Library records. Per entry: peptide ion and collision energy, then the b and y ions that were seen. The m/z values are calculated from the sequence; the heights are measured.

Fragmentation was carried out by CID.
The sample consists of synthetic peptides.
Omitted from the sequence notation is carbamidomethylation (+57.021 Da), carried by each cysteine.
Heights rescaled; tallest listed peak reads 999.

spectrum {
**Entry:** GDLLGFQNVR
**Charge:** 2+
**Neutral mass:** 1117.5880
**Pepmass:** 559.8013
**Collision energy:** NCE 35
# mass, RA, assignment
175.119, 30, y1+
274.187, 30, y2+
286.140, 260, b3+
388.230, 120, y3+
399.224, 330, b4+
417.235, 130, y7++
456.245, 110, b5+
473.777, 140, y8++
516.289, 170, y4+
531.291, 20, y9++
603.314, 110, b6+
663.357, 240, y5+
720.379, 999, y6+
731.372, 80, b7+
833.463, 130, y7+
845.415, 30, b8+
944.484, 90, b9+
}

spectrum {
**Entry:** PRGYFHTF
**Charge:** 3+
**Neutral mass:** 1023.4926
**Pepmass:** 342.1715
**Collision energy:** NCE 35
# mass, RA, assignment
166.086, 315, y1+
254.161, 105, b2+
267.134, 368, y2+
379.690, 736, b6++
430.214, 999, b7++
464.227, 158, y7++
551.261, 105, y4+
621.314, 105, b5+
}

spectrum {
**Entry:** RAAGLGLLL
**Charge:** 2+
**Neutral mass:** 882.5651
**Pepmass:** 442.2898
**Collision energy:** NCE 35
# mass, RA, assignment
132.102, 30, y1+
245.186, 210, y2+
320.200, 80, b7++
376.742, 999, b8++
415.292, 30, y4+
469.288, 40, b5+
526.310, 20, b6+
639.394, 450, b7+
752.478, 250, b8+
}

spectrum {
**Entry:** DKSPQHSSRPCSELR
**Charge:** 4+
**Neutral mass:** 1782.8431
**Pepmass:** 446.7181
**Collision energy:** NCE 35
# mass, RA, assignment
175.119, 21, y1+
209.126, 42, y3++
244.129, 53, b2+
278.640, 11, b5++
288.203, 159, y2+
289.803, 32, b8+++
331.161, 42, b3+
347.169, 53, b6++
381.184, 32, y6++
390.685, 21, b7++
410.200, 223, y10+++
417.246, 32, y3+
428.214, 106, b4+
434.201, 287, b8++
452.886, 21, y11+++
456.542, 32, b12+++
459.235, 21, y7++
485.237, 106, y12+++
499.556, 149, b13+++
502.751, 213, y8++
504.278, 64, y4+
512.252, 32, b9++
514.248, 999, y13+++
537.251, 42, b14+++
546.267, 340, y9++
556.273, 74, b5+
560.778, 42, b10++
614.796, 191, y10++
678.826, 32, y11++
761.361, 11, y6+
}

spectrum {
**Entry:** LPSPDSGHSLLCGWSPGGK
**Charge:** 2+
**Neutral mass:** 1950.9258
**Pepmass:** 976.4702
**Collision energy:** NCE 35
# mass, RA, assignment
358.208, 360, y4+
395.229, 10, b4+
439.704, 10, b9++
445.241, 230, y5+
510.256, 90, b5+
552.788, 20, b11++
581.290, 30, y11++
597.288, 30, b6+
631.320, 50, y6+
632.803, 30, b12++
649.819, 20, y12++
654.309, 40, b7+
678.330, 50, y13++
688.341, 180, y7+
721.846, 70, y14++
754.354, 30, b14++
779.359, 40, y15++
791.368, 140, b8+
797.870, 40, b15++
827.886, 999, y16++
846.396, 40, b16++
848.372, 340, y8+
871.402, 729, y17++
874.907, 50, b17++
878.400, 80, b9+
903.417, 130, b18++
919.928, 500, y18++
961.456, 290, y9+
991.484, 110, b10+
1074.540, 120, y10+
1104.568, 220, b11+
1161.572, 270, y11+
1264.599, 150, b12+
1298.631, 120, y12+
1321.620, 70, b13+
1355.652, 80, y13+
1442.685, 240, y14+
1507.700, 310, b14+
1557.711, 20, y15+
1594.732, 350, b15+
1654.764, 70, y16+
1741.796, 60, y17+
1748.806, 10, b17+
1805.828, 10, b18+
}

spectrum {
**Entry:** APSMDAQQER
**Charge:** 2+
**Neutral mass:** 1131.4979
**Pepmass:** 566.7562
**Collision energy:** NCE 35
# mass, RA, assignment
169.097, 20, b2+
175.119, 20, y1+
256.129, 50, b3+
304.162, 60, y2+
316.162, 40, y5++
387.170, 50, b4+
432.220, 140, y3+
439.195, 10, y7++
482.711, 90, y8++
502.197, 180, b5+
531.238, 999, y9++
560.279, 130, y4+
631.316, 300, y5+
701.292, 30, b7+
746.343, 480, y6+
829.351, 30, b8+
877.383, 180, y7+
958.393, 50, b9+
964.415, 420, y8+
}

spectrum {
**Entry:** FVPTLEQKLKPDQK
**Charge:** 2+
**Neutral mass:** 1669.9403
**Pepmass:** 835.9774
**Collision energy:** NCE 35
# mass, RA, assignment
275.171, 70, y2+
487.251, 260, y4+
558.329, 10, b5+
613.859, 20, y10++
615.346, 90, y5+
664.383, 10, y11++
687.371, 30, b6+
698.895, 30, b12++
712.909, 999, y12++
728.430, 60, y6+
762.925, 30, b13++
815.430, 20, b7+
856.525, 40, y7+
943.525, 30, b8+
984.584, 40, y8+
1056.609, 150, b9+
1113.626, 60, y9+
1184.704, 200, b10+
1226.710, 20, y10+
1327.758, 10, y11+
1396.783, 240, b12+
1424.811, 80, y12+
}

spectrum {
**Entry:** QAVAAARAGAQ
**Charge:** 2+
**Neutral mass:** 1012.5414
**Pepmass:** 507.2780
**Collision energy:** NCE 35
# mass, RA, assignment
147.076, 143, y1+
200.103, 95, b2+
218.114, 95, y2+
275.135, 95, y3+
299.171, 999, b3+
346.172, 238, y4+
358.196, 190, y8++
370.208, 666, b4+
398.725, 48, b9++
407.730, 190, y9++
434.243, 476, b10++
441.246, 285, b5+
443.249, 285, y10++
502.273, 190, y5+
573.310, 809, y6+
644.347, 523, y7+
668.384, 95, b7+
715.385, 571, y8+
739.421, 285, b8+
796.442, 95, b9+
814.453, 238, y9+
867.480, 666, b10+
885.490, 48, y10+
}

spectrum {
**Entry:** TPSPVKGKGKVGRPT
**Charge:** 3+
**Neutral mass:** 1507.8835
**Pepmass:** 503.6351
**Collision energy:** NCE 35
# mass, RA, assignment
199.108, 115, b2+
217.118, 11, y2+
286.140, 46, b3+
329.206, 23, y6++
357.716, 92, y7++
383.193, 11, b4+
398.240, 34, b8++
421.764, 11, y8++
426.751, 23, b9++
430.241, 161, y4+
450.275, 57, y9++
482.261, 46, b5+
490.798, 115, b10++
514.322, 103, y10++
529.309, 241, y5+
540.332, 57, b11++
563.856, 92, y11++
612.383, 723, y12++
646.893, 115, b13++
655.899, 999, y13++
657.404, 184, y6+
695.420, 34, b14++
704.425, 126, y14++
714.426, 80, y7+
795.472, 57, b8+
899.542, 34, y9+
}